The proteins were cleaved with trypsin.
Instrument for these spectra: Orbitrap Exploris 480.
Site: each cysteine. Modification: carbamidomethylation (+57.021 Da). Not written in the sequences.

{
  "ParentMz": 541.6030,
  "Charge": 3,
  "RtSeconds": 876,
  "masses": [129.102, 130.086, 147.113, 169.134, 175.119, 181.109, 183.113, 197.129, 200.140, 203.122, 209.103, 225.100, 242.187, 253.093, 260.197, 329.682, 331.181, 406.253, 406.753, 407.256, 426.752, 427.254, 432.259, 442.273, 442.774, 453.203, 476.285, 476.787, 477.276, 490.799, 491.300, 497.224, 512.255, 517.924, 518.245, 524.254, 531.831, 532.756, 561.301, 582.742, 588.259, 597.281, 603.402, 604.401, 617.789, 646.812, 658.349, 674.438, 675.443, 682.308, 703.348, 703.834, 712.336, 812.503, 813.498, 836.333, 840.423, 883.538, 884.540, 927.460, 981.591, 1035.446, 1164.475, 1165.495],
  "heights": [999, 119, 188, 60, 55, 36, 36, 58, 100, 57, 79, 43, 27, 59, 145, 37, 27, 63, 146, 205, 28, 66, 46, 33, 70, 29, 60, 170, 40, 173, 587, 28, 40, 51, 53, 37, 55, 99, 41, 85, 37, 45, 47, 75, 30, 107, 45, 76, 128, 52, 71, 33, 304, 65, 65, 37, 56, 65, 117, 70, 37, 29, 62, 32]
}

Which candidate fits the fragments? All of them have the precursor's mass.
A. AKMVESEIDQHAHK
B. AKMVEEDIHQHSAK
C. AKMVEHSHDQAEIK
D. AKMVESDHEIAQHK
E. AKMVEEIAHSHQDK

(C)
b and y ions with a match: 7 for A, 7 for B, 12 for C, 7 for D and 7 for E.

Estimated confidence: 99%
Fragment assignments: y1 +K 147.113; y2 +I 260.197; y7 840.423; y8 +S 927.460; y9²⁺ +H 532.756; y10²⁺ +E 597.281; y11²⁺ +V 646.812; y12²⁺ +M 712.336; y13³⁺ +K 517.924; b2 +AK 200.140; b3 +M 331.181; b11²⁺ 617.789; b12²⁺ +E 682.308; y1-H2O 129.102; y1-NH3 130.086; y2-H2O 242.187; b2-NH3 183.113